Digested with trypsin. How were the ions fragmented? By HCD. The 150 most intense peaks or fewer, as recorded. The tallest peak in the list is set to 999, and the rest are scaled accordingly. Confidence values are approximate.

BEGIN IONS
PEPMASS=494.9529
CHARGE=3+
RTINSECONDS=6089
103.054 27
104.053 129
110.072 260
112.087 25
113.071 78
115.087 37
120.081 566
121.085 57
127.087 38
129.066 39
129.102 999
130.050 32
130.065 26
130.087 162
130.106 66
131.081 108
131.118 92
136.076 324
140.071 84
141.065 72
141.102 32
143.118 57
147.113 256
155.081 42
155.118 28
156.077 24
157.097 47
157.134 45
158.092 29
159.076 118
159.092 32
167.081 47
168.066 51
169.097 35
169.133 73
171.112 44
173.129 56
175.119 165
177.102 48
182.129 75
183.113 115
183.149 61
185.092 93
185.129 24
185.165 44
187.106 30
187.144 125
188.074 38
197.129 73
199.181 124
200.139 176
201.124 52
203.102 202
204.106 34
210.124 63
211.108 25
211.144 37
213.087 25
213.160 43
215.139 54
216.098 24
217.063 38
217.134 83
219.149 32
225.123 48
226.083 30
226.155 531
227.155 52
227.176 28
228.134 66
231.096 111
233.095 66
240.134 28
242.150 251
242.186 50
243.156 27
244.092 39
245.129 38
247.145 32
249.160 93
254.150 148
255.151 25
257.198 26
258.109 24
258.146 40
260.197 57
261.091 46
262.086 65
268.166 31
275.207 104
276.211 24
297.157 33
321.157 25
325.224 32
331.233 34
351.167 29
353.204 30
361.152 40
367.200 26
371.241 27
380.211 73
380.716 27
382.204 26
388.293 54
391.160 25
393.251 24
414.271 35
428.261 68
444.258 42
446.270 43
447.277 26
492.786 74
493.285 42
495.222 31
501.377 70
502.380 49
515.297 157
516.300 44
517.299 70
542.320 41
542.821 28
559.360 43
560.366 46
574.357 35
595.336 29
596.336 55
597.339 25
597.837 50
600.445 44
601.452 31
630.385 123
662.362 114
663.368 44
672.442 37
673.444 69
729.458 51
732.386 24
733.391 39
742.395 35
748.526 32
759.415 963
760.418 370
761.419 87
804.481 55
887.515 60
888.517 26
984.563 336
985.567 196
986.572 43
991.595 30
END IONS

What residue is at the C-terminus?
R = arginine.

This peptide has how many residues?
It has 14 residues.

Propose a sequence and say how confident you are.
GTLQVPKPFSGPVR (0.99)

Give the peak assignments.
- 112.087: immonium R-NH3
- 120.081: immonium F
- 121.085: immonium F iso1
- 131.081: a(2)+
- 141.065: b(2)-H2O+
- 158.092: y(1)-NH3+
- 159.076: b(2)+
- 175.119: y(1)+
- 254.150: b(3)-H2O+
- 255.151: b(3)-H2O+ iso1
- 325.224: VPK internal
- 371.241: y(3)+
- 380.211: y(7)++
- 380.716: y(7)++ iso1
- 382.204: b(4)-H2O+
- 428.261: y(4)+
- 444.258: y(8)++
- 492.786: y(9)++
- 493.285: y(9)++ iso1
- 515.297: y(5)+
- 516.300: y(5)+ iso1
- 542.320: y(10)++
- 542.821: y(10)++ iso1
- 596.336: b(6)+
- 597.339: b(6)+ iso1
- 597.837: y(11)-NH3++
- 662.362: y(6)+
- 663.368: y(6)+ iso1
- 742.395: y(7)-NH3+
- 759.415: y(7)+
- 760.418: y(7)+ iso1
- 761.419: y(7)+ iso2
- 887.515: y(8)+
- 888.517: y(8)+ iso1
- 984.563: y(9)+
- 985.567: y(9)+ iso1
- 986.572: y(9)+ iso2

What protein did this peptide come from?
Oxysterol-binding protein-related protein 3 (OSBPL3, Q9H4L5), residues 287 to 300.

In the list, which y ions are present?
y1, y3, y4, y5, y6, y7, y8, y9 and y10.

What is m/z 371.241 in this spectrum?
m/z 371.241 corresponds to y(3)+, i.e. the last 3 residues (PVR), charge 1+.